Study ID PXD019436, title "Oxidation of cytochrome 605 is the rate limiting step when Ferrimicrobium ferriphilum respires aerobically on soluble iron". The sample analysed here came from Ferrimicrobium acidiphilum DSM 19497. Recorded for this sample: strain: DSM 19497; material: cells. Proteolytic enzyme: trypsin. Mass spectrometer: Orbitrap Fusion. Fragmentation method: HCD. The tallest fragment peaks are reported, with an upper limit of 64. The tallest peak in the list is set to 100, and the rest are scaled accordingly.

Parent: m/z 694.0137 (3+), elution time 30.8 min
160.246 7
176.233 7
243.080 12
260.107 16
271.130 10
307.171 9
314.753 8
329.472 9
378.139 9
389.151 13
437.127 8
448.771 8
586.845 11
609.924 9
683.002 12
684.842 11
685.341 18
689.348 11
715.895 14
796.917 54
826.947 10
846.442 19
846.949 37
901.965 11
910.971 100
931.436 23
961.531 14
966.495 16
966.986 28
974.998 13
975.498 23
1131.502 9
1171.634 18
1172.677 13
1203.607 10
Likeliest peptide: MQEVYQ[Deamidated]EPIKESLVTER [85%]
Mods: deamidation on Q6 | Calculated mass: 2079.0194 Da | Intensity explained: 55% | Bond coverage: 5 of 16 | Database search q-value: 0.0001 | Organism: Ferrimicrobium acidiphilum | Neutral mass: 2079.019 Da | Order not fixed by the main ion series: Y5-I9, K10-R17
Peak identities: 910.971: y15++, 796.917: y13++, 846.949: y14++ isotope, 975.498: y16++ isotope, 846.442: y14++, 966.495: y16-NH3++, 260.107: b2, 961.531: y8, 389.151: b3, 974.998: y16++, 243.080: b2-NH3, 901.965: y15-H2O++